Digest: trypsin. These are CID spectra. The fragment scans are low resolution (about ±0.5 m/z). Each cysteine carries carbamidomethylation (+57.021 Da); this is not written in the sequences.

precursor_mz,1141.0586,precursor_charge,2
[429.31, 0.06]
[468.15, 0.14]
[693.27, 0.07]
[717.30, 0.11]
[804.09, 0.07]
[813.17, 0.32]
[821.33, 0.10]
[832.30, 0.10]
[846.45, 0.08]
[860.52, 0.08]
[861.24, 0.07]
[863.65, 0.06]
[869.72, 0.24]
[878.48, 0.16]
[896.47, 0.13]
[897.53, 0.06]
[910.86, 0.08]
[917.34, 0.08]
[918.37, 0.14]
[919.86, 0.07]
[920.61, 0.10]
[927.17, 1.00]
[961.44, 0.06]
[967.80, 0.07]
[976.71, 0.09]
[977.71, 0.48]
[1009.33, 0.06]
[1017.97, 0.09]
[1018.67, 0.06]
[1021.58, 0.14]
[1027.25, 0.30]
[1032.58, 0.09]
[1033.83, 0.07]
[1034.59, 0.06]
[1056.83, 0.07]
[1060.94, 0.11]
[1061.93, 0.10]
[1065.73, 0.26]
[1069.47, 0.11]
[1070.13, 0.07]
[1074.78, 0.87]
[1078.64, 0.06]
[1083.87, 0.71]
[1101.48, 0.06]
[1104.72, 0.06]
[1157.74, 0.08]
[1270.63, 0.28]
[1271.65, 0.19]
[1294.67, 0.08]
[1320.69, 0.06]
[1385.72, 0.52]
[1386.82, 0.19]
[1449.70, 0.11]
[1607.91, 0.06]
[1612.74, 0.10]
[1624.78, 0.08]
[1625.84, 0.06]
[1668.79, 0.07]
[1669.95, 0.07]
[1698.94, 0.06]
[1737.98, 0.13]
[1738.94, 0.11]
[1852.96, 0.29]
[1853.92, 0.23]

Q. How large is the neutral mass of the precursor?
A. Evaluating 2 × (m/z − 1.00728) gives 2280.103 Da.

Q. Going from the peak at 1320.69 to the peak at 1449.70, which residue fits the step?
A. The separation is 129.01, consistent with glutamate (E) at residue mass 129.04.

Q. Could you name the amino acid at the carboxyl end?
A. Proline, symbol P.

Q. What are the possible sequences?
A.
1) TLLTPSGPEPGAQAEGTDKSDLP: secure, 99%

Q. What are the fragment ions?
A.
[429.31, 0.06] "b4"
[468.15, 0.14] "?"
[693.27, 0.07] "y14++"
[717.30, 0.11] "?"
[804.09, 0.07] "?"
[813.17, 0.32] "?"
[821.33, 0.10] "?"
[832.30, 0.10] "y8"
[846.45, 0.08] "?"
[860.52, 0.08] "?"
[861.24, 0.07] "?"
[863.65, 0.06] "?"
[869.72, 0.24] "?"
[878.48, 0.16] "b9-H2O or y18++"
[896.47, 0.13] "b9"
[897.53, 0.06] "b9 M+1"
[910.86, 0.08] "?"
[917.34, 0.08] "?"
[918.37, 0.14] "?"
[919.86, 0.07] "?"
[920.61, 0.10] "?"
[927.17, 1.00] "y19++"
[961.44, 0.06] "y9"
[967.80, 0.07] "?"
[976.71, 0.09] "?"
[977.71, 0.48] "y20++"
[1009.33, 0.06] "?"
[1017.97, 0.09] "?"
[1018.67, 0.06] "?"
[1021.58, 0.14] "?"
[1027.25, 0.30] "b21++"
[1032.58, 0.09] "y10 or b11-H2O"
[1033.83, 0.07] "?"
[1034.59, 0.06] "?"
[1056.83, 0.07] "?"
[1060.94, 0.11] "?"
[1061.93, 0.10] "?"
[1065.73, 0.26] "?"
[1069.47, 0.11] "?"
[1070.13, 0.07] "?"
[1074.78, 0.87] "b22-H2O++"
[1078.64, 0.06] "?"
[1083.87, 0.71] "b22++"
[1101.48, 0.06] "?"
[1104.72, 0.06] "?"
[1157.74, 0.08] "?"
[1270.63, 0.28] "y13-H2O"
[1271.65, 0.19] "y13-H2O M+1"
[1294.67, 0.08] "?"
[1320.69, 0.06] "b14"
[1385.72, 0.52] "y14"
[1386.82, 0.19] "y14 M+1"
[1449.70, 0.11] "b15"
[1607.91, 0.06] "b17"
[1612.74, 0.10] "?"
[1624.78, 0.08] "?"
[1625.84, 0.06] "?"
[1668.79, 0.07] "y17"
[1669.95, 0.07] "y17 M+1"
[1698.94, 0.06] "?"
[1737.98, 0.13] "?"
[1738.94, 0.11] "?"
[1852.96, 0.29] "y19"
[1853.92, 0.23] "y19 M+1"

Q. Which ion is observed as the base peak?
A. The peak at m/z 927.17 comes from y19++, that is, the last 19 residues (PSGPEPGAQAEGTDKSDLP), charge 2+.